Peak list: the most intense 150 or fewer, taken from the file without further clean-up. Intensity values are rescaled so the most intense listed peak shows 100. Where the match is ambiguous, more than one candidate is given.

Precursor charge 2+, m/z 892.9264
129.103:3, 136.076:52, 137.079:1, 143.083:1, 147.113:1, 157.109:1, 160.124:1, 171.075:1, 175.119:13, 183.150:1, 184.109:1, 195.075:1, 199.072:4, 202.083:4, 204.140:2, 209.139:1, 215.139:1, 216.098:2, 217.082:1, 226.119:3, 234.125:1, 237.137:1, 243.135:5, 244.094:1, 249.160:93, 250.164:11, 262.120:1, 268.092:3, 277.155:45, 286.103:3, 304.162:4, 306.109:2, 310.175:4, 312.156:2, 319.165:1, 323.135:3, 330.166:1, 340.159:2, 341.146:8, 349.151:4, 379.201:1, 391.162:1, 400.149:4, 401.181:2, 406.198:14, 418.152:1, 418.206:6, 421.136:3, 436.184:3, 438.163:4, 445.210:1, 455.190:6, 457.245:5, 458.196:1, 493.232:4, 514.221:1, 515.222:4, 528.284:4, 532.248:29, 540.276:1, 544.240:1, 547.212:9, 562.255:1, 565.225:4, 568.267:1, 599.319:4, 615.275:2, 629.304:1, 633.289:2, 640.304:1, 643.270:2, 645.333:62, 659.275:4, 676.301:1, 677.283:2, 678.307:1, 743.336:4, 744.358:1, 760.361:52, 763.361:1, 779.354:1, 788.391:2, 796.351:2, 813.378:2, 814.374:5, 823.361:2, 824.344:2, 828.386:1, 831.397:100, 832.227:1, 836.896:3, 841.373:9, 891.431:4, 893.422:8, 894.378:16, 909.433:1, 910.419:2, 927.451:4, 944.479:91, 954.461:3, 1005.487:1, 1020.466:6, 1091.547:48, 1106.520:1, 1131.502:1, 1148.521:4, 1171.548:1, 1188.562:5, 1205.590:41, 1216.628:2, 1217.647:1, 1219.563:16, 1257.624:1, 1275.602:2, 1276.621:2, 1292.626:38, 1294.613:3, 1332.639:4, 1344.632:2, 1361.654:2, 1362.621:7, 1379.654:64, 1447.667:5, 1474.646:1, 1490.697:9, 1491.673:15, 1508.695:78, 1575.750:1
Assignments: {"136.076": "Imm-Y", "137.079": "Imm-Y isotope", "157.109": "y1-H2O", "175.119": "y1", "199.072": "int(ES-H2O)", "202.083": "int(SN)", "215.139": "int(IE-CO)", "216.098": "int(NE-CO)", "217.082": "int(ES)", "234.125": "int(NF-CO)", "243.135": "int(IE)", "244.094": "int(NE)", "249.160": "a2", "250.164": "a2 isotope", "262.120": "int(NF)", "277.155": "b2", "304.162": "y2", "312.156": "int(IES-H2O)", "330.166": "int(IES)", "349.151": "int(SNF)", "401.181": "y3-NH3", "406.198": "b3", "418.206": "y3", "436.184": "int(SSNF)", "493.232": "b4", "515.222": "y4-NH3", "532.248": "y4", "562.255": "b5-H2O", "645.333": "y5", "676.301": "b6-H2O", "677.283": "b6-NH3", "743.336": "y6-NH3", "760.361": "y6", "813.378": "y7-H2O", "814.374": "y7-NH3", "823.361": "b7-H2O", "824.344": "b7-NH3", "831.397": "y7", "841.373": "b7", "927.451": "y8-NH3", "944.479": "y8", "954.461": "b8", "1091.547": "y9", "1188.562": "y10-NH3", "1205.590": "y10", "1275.602": "y11-NH3", "1292.626": "y11", "1361.654": "y12-H2O", "1362.621": "y12-NH3", "1379.654": "y12", "1490.697": "y13-H2O", "1491.673": "y13-NH3", "1508.695": "y13"}
Candidate: YIESSNFLADINNER
Confidence in the match: confident
Competing matches: none found
Modifications: none | Molecular formula: C77H117N21O28 | Precursor mass error: +0.3 ppm | Intensity explained: 82% | Order not shown by the fragments: Y1-I2

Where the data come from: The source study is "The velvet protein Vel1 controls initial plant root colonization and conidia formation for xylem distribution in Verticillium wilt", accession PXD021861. Taxonomy: Verticillium dahliae JR2. The protein sample was treated with trypsin for digestion. What were the spectra measured on? Q Exactive HF. Processing: isotope clusters collapsed and converted to charge 1; other peaks left as measured.